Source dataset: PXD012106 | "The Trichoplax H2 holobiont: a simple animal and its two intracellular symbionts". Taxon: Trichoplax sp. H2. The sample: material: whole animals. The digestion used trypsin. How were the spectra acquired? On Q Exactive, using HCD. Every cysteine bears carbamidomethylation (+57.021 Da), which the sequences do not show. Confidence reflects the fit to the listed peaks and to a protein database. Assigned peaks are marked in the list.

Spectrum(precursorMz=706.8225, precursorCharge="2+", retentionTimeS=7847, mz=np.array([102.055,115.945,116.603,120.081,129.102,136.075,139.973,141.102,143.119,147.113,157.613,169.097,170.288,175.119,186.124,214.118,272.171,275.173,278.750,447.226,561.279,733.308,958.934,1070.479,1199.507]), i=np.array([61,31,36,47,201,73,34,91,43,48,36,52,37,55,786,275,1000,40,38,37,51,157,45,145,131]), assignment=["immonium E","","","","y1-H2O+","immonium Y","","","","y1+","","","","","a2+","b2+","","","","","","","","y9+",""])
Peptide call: NVETMNYGDIEK
Match probability: 90%
Formula: C59H93N15O23S
Matched intensity: 45%
Bond coverage: 3 of 11
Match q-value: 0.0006
Source protein: Dihydrolipoyllysine-residue succinyltransferase component of 2-oxoglutarate dehydrogenase complex, mitochondrial (TRIADDRAFT_61268, B3SAI2)
Stretches of unproven order: N1-V2, T4-E11